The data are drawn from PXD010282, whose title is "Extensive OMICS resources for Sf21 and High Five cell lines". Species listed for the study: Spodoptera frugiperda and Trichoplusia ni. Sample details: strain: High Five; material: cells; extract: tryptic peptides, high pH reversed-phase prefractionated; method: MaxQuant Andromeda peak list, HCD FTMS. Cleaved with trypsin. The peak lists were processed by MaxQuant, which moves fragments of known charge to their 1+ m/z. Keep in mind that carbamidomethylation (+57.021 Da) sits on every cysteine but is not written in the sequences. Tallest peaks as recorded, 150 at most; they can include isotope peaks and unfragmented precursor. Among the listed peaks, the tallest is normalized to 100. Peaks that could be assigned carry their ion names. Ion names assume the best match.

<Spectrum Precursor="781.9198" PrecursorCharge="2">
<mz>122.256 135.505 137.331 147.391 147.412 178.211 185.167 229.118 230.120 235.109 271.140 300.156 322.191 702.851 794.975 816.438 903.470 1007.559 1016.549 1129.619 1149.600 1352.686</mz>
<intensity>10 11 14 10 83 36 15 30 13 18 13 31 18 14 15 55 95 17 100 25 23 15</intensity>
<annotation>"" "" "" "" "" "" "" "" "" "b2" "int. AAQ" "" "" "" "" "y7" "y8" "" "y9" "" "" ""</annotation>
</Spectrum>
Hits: {"YAAQLLSPAW[+31.9898]LAAR": "35%", "other": "65%"}